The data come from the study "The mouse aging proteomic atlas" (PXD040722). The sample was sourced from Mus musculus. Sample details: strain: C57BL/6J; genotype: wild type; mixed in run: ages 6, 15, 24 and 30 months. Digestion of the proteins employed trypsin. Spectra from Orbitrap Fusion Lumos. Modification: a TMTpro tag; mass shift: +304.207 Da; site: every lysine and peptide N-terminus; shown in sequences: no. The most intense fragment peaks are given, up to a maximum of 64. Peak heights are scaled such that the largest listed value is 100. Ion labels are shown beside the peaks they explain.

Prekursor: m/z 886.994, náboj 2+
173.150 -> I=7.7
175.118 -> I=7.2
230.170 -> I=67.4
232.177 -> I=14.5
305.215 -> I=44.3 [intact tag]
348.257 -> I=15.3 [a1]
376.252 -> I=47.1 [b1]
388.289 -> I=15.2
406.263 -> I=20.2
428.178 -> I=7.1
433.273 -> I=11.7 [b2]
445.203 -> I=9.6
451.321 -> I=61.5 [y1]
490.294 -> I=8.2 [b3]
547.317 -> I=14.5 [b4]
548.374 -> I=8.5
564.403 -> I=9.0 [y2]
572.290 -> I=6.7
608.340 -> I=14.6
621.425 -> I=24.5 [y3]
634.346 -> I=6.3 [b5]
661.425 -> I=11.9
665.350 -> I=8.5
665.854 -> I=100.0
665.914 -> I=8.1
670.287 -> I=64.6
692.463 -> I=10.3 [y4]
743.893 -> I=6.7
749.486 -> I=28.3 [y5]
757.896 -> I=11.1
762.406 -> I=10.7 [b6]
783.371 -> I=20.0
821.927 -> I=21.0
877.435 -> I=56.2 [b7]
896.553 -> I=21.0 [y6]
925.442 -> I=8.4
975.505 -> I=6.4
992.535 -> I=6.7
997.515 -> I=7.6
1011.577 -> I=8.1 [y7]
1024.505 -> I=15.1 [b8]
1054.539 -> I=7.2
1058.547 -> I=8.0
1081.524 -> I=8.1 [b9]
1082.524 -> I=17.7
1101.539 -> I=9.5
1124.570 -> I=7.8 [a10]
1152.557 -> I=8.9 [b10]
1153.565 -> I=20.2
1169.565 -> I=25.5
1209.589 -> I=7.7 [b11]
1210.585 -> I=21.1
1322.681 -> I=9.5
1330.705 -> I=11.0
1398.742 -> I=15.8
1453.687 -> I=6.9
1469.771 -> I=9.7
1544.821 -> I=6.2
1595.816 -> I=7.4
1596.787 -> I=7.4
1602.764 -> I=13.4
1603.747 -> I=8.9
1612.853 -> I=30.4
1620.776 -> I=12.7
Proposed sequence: AGGGSQDFGAGLK [99%]
PTMs: only the fixed ones
Chemical formula: C65[13C]14H127N17[15N]4O24
Intensity explained: 37%
Protein's organism: Mus musculus
Stretches of unproven order: none